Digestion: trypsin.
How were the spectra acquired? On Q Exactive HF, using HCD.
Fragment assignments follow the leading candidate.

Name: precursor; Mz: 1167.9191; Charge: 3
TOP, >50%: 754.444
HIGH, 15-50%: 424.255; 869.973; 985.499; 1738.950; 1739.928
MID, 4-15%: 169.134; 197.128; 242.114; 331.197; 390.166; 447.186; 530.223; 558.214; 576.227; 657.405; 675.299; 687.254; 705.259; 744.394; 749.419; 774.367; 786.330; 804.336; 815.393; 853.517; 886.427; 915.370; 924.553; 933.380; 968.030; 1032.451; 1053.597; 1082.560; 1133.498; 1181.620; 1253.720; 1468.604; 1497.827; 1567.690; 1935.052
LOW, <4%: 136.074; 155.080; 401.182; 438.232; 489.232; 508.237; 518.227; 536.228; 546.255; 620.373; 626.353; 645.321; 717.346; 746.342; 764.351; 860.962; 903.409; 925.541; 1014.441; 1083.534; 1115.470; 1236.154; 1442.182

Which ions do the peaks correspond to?
ion	m/z
y3	331.197
y6	657.405
y7	754.444
y8	853.517
y9	924.553
y10	1053.597
y12	1253.720
y14	1497.827
y14²⁺	749.419
y17	1738.950
y17²⁺	869.973
y19	1935.052
y19²⁺	968.030
b5	576.227
b6	705.259
b7	804.336
b8	933.380
b9	1032.451
b10	1133.498
b13	1468.604
b14	1567.690
y17-H2O²⁺	860.962
b5-H2O	558.214
b6-H2O	687.254
b7-H2O	786.330
b8-H2O	915.370
b9-H2O	1014.441
b10-H2O	1115.470
internal-GP	155.080
internal-VP-CO	169.134
internal-VP	197.128
internal-PGS	242.114
internal-PYE	390.166
internal-PPTK	424.255
internal-PVPGS	438.232
internal-EGPY	447.186
internal-PYEV	489.232
internal-PFSLEA	645.321
internal-PYEVEV	717.346
imm(Y)	136.074

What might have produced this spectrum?
EEGPYEVEVTYDGVPVPGSPFSLEAVPPTKPSK, 99%

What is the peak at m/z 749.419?
m/z: 749.419 | Ion: y14²⁺ | Description: the last 14 residues (PFSLEAVPPTKPSK), charge 2+

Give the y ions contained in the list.
y3, y6, y7, y8, y9, y10, y12, y14, y17 and y19.

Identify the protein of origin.
Filamin A (FLNA, F1N169), residues 1037 to 1069.